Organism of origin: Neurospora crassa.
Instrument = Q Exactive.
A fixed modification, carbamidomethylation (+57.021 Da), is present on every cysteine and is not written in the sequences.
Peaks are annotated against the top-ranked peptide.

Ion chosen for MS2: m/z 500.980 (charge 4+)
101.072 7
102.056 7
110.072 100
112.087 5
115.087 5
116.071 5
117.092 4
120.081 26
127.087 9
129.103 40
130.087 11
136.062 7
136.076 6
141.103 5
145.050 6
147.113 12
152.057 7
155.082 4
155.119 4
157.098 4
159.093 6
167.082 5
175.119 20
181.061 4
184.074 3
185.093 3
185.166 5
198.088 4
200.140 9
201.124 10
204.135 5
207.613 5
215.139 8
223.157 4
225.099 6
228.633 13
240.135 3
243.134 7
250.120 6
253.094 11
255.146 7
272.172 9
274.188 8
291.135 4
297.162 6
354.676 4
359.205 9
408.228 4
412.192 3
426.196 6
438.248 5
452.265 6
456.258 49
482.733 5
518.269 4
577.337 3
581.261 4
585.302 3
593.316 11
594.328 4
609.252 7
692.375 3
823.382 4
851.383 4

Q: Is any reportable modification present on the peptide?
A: Yes, record phosphorylation on S2.

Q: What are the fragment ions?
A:
175.119 y1 +R
272.172 y2 +P
359.205 y3 +S
456.258 y4 +P
228.633 y4 2+
593.316 y5 +H
297.162 y5 2+
354.676 y6 2+ +D
412.192 y7 2+ +D
518.269 y9 2+ +LV
255.146 y2-NH3
438.248 y4-H2O
198.088 b2-H3PO4
581.261 b10-NH3 2+
101.072 a1
127.087 int. PG-CO
155.082 int. PG
157.098 int. PS-CO
167.082 int. PS-H2O
185.093 int. PS
215.139 int. IE-CO
225.099 int. DH-CO
243.134 int. IE
253.094 int. DH
102.056 Imm-E
110.072 Imm-H
112.087 Imm-R-NH3
594.328 y5 13C

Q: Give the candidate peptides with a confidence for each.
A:
#1 QS[Phospho]PGHHIELVDDHPSPR: firm, 99%

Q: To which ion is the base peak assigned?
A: m/z 110.072, ion Imm-H, the immonium ion of histidine.

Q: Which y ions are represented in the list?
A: y1, y2, y3, y4, y5, y6, y7 and y9.

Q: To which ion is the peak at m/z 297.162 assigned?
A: The annotation at m/z 297.162 is y5 2+, which stands for the last 5 residues (HPSPR), charge 2+.